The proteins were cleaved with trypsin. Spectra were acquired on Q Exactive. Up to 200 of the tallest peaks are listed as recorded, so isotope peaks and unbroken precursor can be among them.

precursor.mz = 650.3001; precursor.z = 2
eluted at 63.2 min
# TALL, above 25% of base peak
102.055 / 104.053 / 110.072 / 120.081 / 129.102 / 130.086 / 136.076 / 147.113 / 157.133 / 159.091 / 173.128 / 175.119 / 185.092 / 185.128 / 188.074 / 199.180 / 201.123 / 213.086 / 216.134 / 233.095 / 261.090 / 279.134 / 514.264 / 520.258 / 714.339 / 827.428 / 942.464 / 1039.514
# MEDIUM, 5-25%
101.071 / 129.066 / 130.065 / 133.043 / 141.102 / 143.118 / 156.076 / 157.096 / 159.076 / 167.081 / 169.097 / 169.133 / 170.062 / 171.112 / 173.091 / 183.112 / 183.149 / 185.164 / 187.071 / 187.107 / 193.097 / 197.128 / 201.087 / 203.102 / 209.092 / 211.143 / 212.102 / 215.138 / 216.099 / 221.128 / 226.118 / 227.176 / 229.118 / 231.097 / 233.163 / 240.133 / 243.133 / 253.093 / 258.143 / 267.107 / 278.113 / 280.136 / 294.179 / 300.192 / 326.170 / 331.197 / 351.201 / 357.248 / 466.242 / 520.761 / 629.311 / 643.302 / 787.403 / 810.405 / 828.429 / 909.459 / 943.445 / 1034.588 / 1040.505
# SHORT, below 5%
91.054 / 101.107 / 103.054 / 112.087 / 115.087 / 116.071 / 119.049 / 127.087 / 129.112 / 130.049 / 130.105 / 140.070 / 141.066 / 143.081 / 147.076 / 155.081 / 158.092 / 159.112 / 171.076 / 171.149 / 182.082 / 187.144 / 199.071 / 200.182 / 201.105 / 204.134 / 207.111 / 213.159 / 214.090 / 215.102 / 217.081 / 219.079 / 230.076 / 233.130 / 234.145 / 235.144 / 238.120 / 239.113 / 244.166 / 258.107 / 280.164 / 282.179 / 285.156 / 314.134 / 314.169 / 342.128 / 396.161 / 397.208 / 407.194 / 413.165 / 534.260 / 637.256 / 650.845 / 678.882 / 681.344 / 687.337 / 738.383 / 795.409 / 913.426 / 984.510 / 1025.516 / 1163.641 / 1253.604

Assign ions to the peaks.
129.102: y1-H2O
120.081: F immonium
136.076: Y immonium
233.095: a2
104.053: M immonium
147.113: y1
1039.514: y9
520.258: y9++
714.339: y6
130.086: y1-NH3
102.055: E immonium
942.464: y8
261.090: b2
827.428: y7
514.264: y4
351.201: y3
520.761: y9++ M+1
643.302: y5
326.170: internal PDI
294.179: y2
810.405: y7-NH3
828.429: y7 M+1
397.208: internal PDIA
342.128: internal EPD
314.169: internal IAE
101.107: K immonium

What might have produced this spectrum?
MEPDIAEYGFK (firm, 99%)

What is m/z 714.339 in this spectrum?
Ion y6 is the peak at m/z 714.339: the last 6 residues (AEYGFK), charge 1+.

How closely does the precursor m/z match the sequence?
m/z (calc) = 650.2999; error = +0.3 ppm.

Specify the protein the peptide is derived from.
NAD-dependent epimerase/dehydratase domain-containing protein (PANT1444_LOCUS6336, A0A7S0ECJ3), residues 246 to 256.

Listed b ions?
b2.